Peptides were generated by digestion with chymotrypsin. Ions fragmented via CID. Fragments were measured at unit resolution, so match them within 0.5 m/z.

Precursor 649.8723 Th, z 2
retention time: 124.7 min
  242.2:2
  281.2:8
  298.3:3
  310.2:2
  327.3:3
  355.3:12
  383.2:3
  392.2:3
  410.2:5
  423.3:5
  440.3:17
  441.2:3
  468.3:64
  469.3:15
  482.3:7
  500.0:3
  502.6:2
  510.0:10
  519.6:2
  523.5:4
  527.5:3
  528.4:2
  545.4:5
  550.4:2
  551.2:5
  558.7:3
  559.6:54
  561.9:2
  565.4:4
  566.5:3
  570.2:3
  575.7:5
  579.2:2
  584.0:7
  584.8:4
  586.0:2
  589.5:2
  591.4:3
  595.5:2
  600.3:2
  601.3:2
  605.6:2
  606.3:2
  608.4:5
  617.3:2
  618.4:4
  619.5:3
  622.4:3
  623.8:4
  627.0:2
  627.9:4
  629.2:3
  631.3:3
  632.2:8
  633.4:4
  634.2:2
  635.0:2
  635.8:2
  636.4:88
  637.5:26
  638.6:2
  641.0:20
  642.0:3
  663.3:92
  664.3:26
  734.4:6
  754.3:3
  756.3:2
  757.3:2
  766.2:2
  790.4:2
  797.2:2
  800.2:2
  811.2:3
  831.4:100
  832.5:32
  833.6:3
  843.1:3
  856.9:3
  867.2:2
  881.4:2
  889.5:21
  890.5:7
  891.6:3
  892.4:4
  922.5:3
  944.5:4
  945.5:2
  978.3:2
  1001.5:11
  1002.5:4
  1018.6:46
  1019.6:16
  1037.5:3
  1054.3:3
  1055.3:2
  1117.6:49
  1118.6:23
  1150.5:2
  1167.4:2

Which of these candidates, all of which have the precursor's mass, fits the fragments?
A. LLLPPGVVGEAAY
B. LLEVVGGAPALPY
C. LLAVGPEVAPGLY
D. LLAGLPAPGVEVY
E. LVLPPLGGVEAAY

Answer: D (LLAGLPAPGVEVY).

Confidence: 99%
Peaks accounted for: 831.4 y8 | 663.3 y6 | 636.4 b7 | 468.3 b5 | 1117.6 b12 | 1018.6 b11 | 832.5 y8 isotope | 637.5 b7 isotope | 664.3 y6 isotope | 1118.6 b12 isotope | 889.5 b10 | 641.0 precursor-18^2 | 440.3 a5 | 1019.6 b11 isotope | 469.3 b5 isotope | 355.3 b4 | 1001.5 y10 | 281.2 y2 | 890.5 b10 isotope | 734.4 y7 | 410.2 y3 | 608.4 a7 | 565.4 b6 | 618.4 b7-18 | 1002.5 y10 isotope | 944.5 y9 | 392.2 y3-18 | 327.3 a4 | 298.3 b3 | 945.5 y9 isotope